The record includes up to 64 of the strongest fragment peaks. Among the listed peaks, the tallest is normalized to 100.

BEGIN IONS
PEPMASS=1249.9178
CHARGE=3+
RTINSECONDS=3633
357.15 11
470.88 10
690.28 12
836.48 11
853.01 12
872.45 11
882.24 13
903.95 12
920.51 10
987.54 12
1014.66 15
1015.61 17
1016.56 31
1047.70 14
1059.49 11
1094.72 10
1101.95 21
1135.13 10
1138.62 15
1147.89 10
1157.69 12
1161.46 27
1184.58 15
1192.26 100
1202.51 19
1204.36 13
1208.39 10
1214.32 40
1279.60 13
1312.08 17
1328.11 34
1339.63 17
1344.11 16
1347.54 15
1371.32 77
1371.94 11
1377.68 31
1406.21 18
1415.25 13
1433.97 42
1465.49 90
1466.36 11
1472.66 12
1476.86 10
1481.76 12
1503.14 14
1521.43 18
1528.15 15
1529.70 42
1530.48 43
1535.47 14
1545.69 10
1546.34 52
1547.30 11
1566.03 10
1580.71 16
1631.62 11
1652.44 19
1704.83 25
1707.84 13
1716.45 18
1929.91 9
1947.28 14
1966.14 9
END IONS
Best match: GFEEQVETSSPSSPPIEKNPMVEM(ox)NSIEPDKEVA, probability 0.85
Modifications: oxidation on M24; Formula: C159H251N39O61S2; Explained intensity: 39%; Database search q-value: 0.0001; Precursor neutral mass: 3746.732 Da
Marked peaks: 987.54 y9, 1377.68 y12, 1476.86 y13, 1704.83 y15, 853.01 y15²⁺, 1192.26 y21²⁺, 1279.60 y23²⁺, 1328.11 y24²⁺, 1371.32 y25²⁺, 1465.49 y27²⁺, 1529.70 y28²⁺, 1707.84 y31²⁺, 690.28 b6, 920.51 b8, 1929.91 b18, 1545.69 b28²⁺, 1347.54 b13-H2O

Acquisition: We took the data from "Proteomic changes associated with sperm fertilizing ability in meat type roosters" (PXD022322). Sample species: Gallus gallus. Experimental condition: material: spermatozoa. Digestion enzyme: trypsin. MS instrument: LTQ Orbitrap Velos. Fragment tolerance: 0.5 m/z.